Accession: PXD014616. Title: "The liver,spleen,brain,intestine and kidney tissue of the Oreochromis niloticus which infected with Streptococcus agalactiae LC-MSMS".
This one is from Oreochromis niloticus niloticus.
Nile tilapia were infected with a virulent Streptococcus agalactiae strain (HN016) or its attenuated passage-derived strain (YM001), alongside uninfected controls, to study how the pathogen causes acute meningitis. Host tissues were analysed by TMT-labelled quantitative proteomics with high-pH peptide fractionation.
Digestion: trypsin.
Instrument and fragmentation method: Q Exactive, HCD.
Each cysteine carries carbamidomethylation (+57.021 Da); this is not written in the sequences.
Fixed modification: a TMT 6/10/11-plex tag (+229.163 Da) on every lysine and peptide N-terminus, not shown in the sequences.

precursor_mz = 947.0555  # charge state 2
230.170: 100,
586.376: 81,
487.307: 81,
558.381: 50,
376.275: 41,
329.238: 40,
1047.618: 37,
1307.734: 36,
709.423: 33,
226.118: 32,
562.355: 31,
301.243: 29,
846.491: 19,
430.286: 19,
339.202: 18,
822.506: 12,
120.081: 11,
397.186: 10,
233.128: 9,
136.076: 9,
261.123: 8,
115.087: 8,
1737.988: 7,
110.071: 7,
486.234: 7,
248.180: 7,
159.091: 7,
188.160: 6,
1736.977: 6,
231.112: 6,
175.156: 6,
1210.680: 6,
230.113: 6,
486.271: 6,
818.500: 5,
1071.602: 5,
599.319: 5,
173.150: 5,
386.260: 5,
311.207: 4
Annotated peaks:
mz,ion
376.275,y1
562.355,y2
709.423,y3
822.506,y4
1047.618,y6
1210.680,y7
1307.734,y8
329.238,b1
430.286,b2
487.307,b3
586.376,b4
846.491,b6
1071.602,b8
301.243,a1
558.381,a4
818.500,a6
226.118,int(PQ)
233.128,int(PY-CO)
261.123,int(PY)
339.202,int(PQI)
486.234,int(PYPQ)
486.271,int(PQIF)
599.319,int(PYPQI)
120.081,Imm-F
136.076,Imm-Y
159.091,Imm-W
230.170,whole tag
First choice: VTGVPYPQIFWK
ID confidence: 0.99
Competing matches: none
PTMs: only the fixed ones; Formula: C88[13C]8H143N17[15N]2O20; Theoretical neutral mass: 1892.0966 Da; Share of listed intensity explained: 90%; Bonds covered: 10 of 11; From protein: Palladin (PALLD, A0A669DJK7); Protein positions: 1383-1394; Observed mass: 1892.096 Da